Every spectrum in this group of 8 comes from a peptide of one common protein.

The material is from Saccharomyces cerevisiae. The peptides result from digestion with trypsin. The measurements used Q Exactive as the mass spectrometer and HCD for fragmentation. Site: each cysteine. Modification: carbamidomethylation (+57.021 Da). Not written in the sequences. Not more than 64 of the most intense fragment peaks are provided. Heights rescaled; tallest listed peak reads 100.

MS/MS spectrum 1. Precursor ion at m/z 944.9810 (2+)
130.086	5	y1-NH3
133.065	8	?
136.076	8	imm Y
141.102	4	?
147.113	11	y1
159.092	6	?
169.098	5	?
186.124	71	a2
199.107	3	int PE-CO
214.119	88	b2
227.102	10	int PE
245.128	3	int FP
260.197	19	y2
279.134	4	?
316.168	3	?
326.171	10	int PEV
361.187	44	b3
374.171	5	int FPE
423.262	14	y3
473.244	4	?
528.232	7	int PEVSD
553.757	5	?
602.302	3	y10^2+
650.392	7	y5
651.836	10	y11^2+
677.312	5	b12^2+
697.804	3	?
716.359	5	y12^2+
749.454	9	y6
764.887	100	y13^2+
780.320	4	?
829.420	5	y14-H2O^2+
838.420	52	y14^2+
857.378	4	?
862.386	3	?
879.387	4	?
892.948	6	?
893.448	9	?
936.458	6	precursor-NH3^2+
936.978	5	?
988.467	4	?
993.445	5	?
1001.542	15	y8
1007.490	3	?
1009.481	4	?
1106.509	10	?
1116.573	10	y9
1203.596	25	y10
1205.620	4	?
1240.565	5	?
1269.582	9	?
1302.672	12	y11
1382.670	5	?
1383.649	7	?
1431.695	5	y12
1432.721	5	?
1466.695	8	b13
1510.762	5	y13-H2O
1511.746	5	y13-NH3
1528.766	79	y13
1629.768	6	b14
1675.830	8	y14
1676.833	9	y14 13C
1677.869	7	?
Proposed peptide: NVFPEVSDHDVNIYLK [0.99]

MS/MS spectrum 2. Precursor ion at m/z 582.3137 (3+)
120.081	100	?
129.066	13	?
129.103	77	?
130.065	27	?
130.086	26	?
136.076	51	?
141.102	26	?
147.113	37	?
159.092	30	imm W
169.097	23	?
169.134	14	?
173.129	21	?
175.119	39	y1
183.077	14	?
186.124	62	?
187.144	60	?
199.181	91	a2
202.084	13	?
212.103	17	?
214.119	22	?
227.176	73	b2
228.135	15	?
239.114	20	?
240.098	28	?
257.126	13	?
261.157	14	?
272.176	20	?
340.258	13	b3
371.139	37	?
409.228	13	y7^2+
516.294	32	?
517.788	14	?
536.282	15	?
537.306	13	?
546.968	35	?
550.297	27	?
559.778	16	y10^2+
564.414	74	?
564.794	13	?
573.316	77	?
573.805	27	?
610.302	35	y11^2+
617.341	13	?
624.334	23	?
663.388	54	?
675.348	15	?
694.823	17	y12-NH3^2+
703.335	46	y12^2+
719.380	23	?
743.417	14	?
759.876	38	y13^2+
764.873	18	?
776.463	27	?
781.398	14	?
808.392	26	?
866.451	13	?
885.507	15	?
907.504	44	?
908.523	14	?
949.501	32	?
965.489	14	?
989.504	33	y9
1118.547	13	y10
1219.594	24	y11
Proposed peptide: LILWTEGDSDNVVKR [0.99]

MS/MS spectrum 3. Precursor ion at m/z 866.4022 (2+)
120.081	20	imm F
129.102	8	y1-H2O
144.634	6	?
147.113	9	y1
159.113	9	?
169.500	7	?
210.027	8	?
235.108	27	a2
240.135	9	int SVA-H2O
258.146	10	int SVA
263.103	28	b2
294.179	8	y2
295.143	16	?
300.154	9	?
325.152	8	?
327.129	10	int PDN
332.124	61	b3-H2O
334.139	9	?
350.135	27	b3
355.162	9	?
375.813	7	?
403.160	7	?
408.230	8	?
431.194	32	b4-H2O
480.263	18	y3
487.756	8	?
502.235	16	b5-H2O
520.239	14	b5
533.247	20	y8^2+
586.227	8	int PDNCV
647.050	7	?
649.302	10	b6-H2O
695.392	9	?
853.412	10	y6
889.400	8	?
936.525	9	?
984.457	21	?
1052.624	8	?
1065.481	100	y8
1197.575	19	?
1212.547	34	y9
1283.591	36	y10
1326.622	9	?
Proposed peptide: DFSVAFPDNCVWFK [0.90]

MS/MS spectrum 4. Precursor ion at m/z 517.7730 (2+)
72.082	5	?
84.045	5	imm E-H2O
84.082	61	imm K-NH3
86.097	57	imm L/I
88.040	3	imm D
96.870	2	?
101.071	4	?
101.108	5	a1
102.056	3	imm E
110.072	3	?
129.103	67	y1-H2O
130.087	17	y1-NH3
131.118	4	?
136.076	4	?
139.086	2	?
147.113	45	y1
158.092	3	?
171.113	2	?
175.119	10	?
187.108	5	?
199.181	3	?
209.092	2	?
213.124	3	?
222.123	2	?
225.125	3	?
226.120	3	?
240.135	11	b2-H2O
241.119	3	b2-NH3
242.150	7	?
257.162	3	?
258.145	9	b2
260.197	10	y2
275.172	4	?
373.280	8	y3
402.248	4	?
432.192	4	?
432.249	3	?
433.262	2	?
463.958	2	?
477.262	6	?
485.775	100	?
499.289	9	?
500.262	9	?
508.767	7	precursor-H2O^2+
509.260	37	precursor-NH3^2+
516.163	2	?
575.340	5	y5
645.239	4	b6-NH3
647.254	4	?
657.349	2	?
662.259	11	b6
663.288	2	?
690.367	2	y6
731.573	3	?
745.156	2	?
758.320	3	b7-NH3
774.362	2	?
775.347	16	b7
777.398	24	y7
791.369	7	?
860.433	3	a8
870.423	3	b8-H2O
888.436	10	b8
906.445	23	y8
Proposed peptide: KESDSDLIK [0.99]

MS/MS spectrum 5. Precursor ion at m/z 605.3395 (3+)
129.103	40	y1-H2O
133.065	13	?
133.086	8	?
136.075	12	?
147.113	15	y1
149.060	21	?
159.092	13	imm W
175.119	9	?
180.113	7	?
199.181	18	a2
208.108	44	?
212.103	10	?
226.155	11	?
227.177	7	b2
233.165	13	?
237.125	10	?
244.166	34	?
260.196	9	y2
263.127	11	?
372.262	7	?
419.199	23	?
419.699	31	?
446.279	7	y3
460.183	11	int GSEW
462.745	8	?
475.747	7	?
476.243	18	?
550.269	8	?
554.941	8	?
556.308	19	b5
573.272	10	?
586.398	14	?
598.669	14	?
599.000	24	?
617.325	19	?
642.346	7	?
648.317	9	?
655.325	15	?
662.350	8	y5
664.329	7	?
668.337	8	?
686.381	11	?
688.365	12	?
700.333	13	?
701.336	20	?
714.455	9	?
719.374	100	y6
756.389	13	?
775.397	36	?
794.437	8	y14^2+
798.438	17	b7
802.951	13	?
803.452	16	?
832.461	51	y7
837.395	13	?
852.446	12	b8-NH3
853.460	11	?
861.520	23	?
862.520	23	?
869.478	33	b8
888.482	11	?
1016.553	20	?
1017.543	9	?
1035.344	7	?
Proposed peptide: IINSQLEAILGSEWIK [0.99]

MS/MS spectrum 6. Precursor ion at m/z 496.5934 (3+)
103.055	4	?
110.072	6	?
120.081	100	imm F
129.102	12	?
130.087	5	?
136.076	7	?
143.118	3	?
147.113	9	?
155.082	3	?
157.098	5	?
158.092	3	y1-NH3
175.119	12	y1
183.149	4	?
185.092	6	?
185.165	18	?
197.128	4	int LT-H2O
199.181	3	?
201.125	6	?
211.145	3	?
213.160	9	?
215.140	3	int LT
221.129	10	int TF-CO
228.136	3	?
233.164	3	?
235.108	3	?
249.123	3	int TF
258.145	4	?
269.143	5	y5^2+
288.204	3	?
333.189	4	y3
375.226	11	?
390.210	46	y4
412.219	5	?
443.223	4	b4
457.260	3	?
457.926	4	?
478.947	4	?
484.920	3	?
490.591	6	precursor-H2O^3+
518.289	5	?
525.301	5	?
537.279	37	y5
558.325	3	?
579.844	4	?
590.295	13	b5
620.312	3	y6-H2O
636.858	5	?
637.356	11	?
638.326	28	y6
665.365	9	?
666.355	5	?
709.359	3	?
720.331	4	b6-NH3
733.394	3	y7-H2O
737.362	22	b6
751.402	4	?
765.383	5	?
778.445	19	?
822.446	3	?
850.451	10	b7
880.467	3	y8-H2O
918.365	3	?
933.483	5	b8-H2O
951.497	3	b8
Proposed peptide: KANEFFLTFGASR [0.99]

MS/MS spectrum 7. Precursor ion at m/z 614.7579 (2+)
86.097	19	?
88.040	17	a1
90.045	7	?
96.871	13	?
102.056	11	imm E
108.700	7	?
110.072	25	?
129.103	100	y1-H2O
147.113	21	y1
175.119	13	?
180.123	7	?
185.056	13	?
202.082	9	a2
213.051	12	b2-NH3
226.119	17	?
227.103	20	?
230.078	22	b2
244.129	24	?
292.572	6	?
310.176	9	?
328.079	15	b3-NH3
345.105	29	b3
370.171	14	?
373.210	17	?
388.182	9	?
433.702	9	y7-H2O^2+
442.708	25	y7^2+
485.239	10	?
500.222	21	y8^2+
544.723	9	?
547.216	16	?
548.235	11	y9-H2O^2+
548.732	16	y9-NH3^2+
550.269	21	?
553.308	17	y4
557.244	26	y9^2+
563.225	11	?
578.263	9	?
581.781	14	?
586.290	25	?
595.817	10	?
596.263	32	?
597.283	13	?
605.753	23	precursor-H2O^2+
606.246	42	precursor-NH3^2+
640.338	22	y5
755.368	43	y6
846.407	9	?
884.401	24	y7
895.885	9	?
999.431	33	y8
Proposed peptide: DNDEDSSYRK [0.99]

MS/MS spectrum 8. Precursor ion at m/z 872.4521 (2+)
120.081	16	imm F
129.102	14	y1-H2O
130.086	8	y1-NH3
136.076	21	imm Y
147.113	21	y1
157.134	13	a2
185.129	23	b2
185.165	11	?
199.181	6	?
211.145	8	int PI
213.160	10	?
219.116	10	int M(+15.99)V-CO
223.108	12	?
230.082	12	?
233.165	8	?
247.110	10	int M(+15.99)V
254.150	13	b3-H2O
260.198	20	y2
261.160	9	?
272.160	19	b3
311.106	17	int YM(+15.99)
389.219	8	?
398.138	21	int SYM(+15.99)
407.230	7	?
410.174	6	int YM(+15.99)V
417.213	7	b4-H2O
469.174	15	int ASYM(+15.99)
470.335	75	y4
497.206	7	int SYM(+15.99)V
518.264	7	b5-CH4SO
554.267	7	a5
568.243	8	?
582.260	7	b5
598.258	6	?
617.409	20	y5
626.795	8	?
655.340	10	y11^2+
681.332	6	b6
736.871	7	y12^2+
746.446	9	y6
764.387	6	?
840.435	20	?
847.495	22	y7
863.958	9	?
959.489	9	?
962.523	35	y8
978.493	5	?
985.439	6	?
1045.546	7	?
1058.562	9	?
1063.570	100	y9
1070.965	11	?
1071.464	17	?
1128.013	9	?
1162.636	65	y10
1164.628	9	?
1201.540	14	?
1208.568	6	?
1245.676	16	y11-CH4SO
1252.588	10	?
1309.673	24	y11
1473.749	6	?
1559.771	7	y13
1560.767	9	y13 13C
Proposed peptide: IASYM(+15.99)VTDTEFPIIK [0.99]

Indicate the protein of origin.
Nucleolar pre-ribosomal-associated protein 1 (URB1, P34241).